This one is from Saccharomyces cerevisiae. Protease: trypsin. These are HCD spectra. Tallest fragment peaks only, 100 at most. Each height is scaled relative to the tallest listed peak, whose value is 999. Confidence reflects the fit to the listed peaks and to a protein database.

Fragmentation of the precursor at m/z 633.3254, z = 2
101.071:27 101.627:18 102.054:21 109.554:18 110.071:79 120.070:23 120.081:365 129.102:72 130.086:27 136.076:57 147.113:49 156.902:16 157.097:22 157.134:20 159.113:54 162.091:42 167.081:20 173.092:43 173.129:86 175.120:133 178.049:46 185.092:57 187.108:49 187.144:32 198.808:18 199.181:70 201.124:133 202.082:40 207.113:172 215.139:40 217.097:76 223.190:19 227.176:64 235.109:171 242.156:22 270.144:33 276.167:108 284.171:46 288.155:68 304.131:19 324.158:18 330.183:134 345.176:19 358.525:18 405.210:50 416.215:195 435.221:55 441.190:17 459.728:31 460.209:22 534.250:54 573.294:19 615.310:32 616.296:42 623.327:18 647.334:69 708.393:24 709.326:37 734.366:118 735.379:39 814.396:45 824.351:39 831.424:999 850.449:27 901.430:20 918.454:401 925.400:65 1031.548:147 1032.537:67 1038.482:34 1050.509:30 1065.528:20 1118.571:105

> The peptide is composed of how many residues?
Length: 11 residues.

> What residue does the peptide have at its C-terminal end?
Residue: arginine (R).

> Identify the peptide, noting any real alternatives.
FSLSPSIEETR
Assignment confidence: very strong, 99%

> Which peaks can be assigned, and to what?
{"immonium E": 102.054, "immonium F": 120.081, "int SP-CO": 157.097, "int SP-H2O": 167.081, "int SL-CO": 173.129, "y1": 175.120, "int SP": 185.092, "int SL": 201.124, "a2": 207.113, "b2-H2O": 217.097, "b2": 235.109, "int SLS-H2O": 270.144, "y2": 276.167, "int SLS": 288.155, "b3-H2O": 330.183, "y3": 405.210, "y7++": 416.215, "b4": 435.221, "y8++": 459.728, "y4": 534.250, "y5": 647.334, "y6": 734.366, "y7-NH3": 814.396, "y7": 831.424, "y8-NH3": 901.430, "y8": 918.454, "y9": 1031.548, "y10": 1118.571}

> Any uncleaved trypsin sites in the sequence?
Missed cleavages: none.

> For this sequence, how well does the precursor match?
That is an error of +5.0 ppm, since the calculated m/z is 633.3222.